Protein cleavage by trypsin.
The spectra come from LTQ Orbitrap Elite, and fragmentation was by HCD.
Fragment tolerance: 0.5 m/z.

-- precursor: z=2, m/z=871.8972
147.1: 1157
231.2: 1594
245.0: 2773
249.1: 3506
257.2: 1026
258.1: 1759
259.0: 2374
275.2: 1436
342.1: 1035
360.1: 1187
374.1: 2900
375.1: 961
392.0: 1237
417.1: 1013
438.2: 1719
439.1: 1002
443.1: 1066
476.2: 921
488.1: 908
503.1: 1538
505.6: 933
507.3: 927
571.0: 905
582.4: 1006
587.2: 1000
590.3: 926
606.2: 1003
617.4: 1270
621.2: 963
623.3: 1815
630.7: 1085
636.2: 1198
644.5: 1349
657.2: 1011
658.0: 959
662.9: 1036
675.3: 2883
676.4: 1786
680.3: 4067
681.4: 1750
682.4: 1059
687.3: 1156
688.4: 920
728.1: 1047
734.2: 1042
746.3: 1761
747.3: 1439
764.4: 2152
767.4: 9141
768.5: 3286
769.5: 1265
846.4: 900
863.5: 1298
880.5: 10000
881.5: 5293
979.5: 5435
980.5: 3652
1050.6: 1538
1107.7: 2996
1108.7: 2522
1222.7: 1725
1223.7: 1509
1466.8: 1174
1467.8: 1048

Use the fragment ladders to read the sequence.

The precursor m/z of 871.8972 at charge 2+ translates to a neutral mass of 1741.780 Da.

In the y series, reading runs from the C-terminus and begins at water plus a proton (19.018):
y1 147.1: +128.1 = K/Q
y2 275.2: +128.1 = K/Q
y3 438.2: +163.0 = Y
y5 623.3: +185.1 = perhaps A + N, or G + K/Q (order unknown)
y6 680.3: +57.0 = G
y7 767.4: +87.1 = S
y8 880.5: +113.1 = L/I
y9 979.5: +99.0 = V
y10 1050.6: +71.1 = A
y11 1107.7: +57.1 = G
y12 1222.7: +115.0 = D
y14 1466.8: +244.1 = perhaps D + E, or F + P, or L/I + M, or M(+15.99) + P (order unknown)
Step from the last y ion to MH+: 276.0 = perhaps E + F, or E + M(+15.99), or L/I + Y (order unknown)

b ions in order from the N-terminus, measured from a proton (1.007):
b(n) 636.2: +635.2 = a gap that this step does not resolve
b(n) 764.4: +128.2 = perhaps K/Q, or A + G (order unknown)

These steps get as far as [276.0 Da][244.1 Da]DGAVLSG[185.1 Da]Y(K/Q)(K/Q), leaving the gaps open. I and L are not distinguished.

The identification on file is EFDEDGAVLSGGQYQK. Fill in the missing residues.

Gap 276.0 -> EF (276.111)
Gap 244.1 -> DE (244.070)
Gap 185.1 -> GQ (185.080)
Peptide mass: 1741.780 Da (calculated).

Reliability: high, 99%
Peak labels: {"147.1": "y1", "249.1": "a2", "257.2": "y2-H2O", "258.1": "y2-NH3", "275.2": "y2", "374.1": "b3-H2O", "375.1": "b3-H2O iso1", "438.2": "y3", "623.3": "y5", "636.2": "b5", "675.3": "b6-H2O", "680.3": "y6", "681.4": "y6 iso1", "746.3": "b7-H2O", "764.4": "b7", "767.4": "y7", "768.5": "y7 iso1", "880.5": "y8", "881.5": "y8 iso1", "979.5": "y9", "980.5": "y9 iso1", "1050.6": "y10", "1107.7": "y11", "1108.7": "y11 iso1", "1222.7": "y12", "1223.7": "y12 iso1", "1466.8": "y14", "1467.8": "y14 iso1"}